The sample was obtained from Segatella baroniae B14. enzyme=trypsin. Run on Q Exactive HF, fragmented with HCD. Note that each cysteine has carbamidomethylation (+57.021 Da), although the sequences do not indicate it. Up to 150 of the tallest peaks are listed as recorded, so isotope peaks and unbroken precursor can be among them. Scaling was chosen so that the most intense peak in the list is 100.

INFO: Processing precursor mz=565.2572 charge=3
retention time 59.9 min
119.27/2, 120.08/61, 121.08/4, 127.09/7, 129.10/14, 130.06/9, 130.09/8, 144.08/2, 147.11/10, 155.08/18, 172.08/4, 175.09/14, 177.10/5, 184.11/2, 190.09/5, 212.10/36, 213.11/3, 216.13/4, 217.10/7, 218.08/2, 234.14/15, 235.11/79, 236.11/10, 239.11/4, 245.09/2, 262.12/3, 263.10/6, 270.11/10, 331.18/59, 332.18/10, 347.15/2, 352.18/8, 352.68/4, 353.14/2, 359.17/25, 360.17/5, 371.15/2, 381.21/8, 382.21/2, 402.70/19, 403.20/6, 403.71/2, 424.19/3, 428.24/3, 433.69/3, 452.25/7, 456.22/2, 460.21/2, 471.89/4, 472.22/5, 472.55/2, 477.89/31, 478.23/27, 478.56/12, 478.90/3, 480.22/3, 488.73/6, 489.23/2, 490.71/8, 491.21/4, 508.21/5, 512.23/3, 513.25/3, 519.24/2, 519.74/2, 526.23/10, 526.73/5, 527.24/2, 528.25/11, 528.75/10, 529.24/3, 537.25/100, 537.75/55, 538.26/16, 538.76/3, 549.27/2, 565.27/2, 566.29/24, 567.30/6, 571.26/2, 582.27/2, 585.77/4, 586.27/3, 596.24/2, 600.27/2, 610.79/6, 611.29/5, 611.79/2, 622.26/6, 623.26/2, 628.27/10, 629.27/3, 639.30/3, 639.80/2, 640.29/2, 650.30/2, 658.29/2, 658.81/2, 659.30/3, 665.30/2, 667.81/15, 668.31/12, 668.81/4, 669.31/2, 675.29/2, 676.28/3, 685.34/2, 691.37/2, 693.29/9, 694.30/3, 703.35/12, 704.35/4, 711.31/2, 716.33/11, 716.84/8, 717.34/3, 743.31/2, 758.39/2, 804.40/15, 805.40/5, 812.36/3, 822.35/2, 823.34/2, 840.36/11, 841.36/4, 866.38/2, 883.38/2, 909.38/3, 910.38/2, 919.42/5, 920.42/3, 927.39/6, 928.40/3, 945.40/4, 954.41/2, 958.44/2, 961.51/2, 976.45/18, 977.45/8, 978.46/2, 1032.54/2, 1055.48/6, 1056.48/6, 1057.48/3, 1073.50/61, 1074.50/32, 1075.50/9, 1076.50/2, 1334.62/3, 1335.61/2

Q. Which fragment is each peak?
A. 147.11: y1 +K, 234.14: y2 +S, 381.21: y3 +F, 452.25: y4 +A, 703.35: y6 +HN, 352.18: y6^2, 804.40: y7 +T, 402.70: y7^2, 919.42: y8 +D, 460.21: y8^2, 976.45: y9 +G, 488.73: y9^2, 1073.50: y10 +P, 537.25: y10^2, 610.79: y11^2 +F, 639.30: y12^2 +G, 1334.62: y13 +G, 667.81: y13^2, 716.33: y14^2 +P, 477.89: y14^3, 263.10: b2 +DF, 129.10: y1-H2O, 130.09: y1-NH3, 216.13: y2-H2O, 549.27: y5-NH3, 685.34: y6-H2O, 958.44: y9-H2O, 1055.48: y10-H2O, 1056.48: y10-NH3, 528.25: y10-H2O^2, 658.81: y13-H2O^2, 659.30: y13-NH3^2, 245.09: b2-H2O, 235.11: a2, 127.09: int(PG-CO), 155.08: int(PG), 212.10: int(PGG), 239.11: int(TH), 262.12: int(GGF), 270.11: int(PGD), 359.17: int(FPGG), 371.15: int(PGDT), 424.19: int(THNA), 456.22: int(PGGFP), 508.21: int(PGDTH), 513.25: int(PGGFPG), 622.26: int(PGDTHN), 120.08: immonium F, 121.08: immonium F+i, 213.11: int(PGG)+i, 236.11: a2+i, 352.68: y6^2+i, 360.17: int(FPGG)+i, 382.21: y3+i, 403.20: y7^2+i, 403.71: y7^2+2i, 478.23: y14^3+i, 478.56: y14^3+2i, 478.90: y14^3+3i, 489.23: y9^2+i, 528.75: y10-H2O^2+i, 529.24: y10-H2O^2+2i, 537.75: y10^2+i, 538.26: y10^2+2i, 538.76: y10^2+3i, 611.29: y11^2+i, 611.79: y11^2+2i, 623.26: int(PGDTHN)+i, 639.80: y12^2+i, 668.31: y13^2+i, 668.81: y13^2+2i, 669.31: y13^2+3i, 704.35: y6+i, 716.84: y14^2+i, 717.34: y14^2+2i, 805.40: y7+i, 920.42: y8+i, 977.45: y9+i, 978.46: y9+2i, 1057.48: y10-NH3+i, 1074.50: y10+i, 1075.50: y10+2i, 1076.50: y10+3i, 1335.61: y13+i

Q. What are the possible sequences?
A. DFPGGFPGDTHNAFSK
P(correct): 0.99